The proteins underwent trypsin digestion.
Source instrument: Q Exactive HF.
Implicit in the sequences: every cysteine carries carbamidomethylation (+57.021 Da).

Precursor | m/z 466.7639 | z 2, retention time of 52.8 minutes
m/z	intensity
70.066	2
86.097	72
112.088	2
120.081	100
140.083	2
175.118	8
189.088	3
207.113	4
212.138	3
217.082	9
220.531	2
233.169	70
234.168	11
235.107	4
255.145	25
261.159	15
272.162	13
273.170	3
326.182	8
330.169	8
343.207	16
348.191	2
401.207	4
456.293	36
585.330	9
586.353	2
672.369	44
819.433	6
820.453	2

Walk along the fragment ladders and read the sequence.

Precursor record: m/z 466.7639 | charge 2+ | neutral mass 931.513 Da.

Stepping through the y ions from the C-terminus, beginning from water plus a proton (19.018):
y1 175.118: +156.100 = R
y3 343.207: +168.089 = possibly A + P
y4 456.293: +113.086 = L/I
y5 585.330: +129.037 = E
y6 672.369: +87.039 = S
y7 819.433: +147.064 = F
From the last y ion up to MH+: 113.09 = L/I

b series, N-terminal end first, starting from the mass of a proton (1.007):
b2 261.159: +260.152 = possibly F + L/I
b3 348.191: +87.032 = S

That gives LFSEL<168.089>R; these steps do not settle the rest. L is written for L/I.

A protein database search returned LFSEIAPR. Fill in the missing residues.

- AP: calculated 168.090, observed 168.089
The peptide's calculated mass is 931.513 Da.

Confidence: 0.99
Interpreted peaks:
175.118 y(1)
343.207 y(3)
456.293 y(4)
585.330 y(5)
672.369 y(6)
819.433 y(7)
261.159 b(2)
348.191 b(3)
255.145 y(2)-NH3
326.182 y(3)-NH3
189.088 internal-SE-CO
207.113 internal-FS-CO
217.082 internal-SE
235.107 internal-FS
70.066 imm P
86.097 imm L/I
112.088 imm R-NH3
120.081 imm F